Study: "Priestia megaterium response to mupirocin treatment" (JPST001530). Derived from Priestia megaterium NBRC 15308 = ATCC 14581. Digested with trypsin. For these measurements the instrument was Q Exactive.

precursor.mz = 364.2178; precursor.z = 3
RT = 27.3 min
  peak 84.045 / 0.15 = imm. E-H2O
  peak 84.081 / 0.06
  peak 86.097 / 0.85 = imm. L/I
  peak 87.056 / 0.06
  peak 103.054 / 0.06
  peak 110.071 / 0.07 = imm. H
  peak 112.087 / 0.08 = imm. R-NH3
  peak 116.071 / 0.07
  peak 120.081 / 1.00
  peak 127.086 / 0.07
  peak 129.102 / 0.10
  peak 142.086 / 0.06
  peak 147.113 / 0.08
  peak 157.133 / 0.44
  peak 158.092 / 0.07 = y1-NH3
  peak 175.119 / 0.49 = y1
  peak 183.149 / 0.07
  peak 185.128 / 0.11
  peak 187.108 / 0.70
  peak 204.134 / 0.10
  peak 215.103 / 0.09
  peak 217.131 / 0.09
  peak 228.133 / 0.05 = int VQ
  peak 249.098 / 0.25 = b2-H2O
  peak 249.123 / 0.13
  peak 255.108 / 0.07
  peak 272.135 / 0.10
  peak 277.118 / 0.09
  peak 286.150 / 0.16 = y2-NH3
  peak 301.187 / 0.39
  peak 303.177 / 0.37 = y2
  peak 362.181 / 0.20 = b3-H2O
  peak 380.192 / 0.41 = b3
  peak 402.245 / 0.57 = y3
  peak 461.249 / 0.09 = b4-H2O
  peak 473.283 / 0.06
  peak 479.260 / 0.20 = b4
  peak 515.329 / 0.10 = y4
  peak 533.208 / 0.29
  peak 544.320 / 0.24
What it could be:
1. EHIVPLVQR 0.99
PTMs: none
Bonds covered: 6 of 8
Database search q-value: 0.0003
Observed mass: 1089.632 Da
Residues whose order the peaks leave open: E1-I3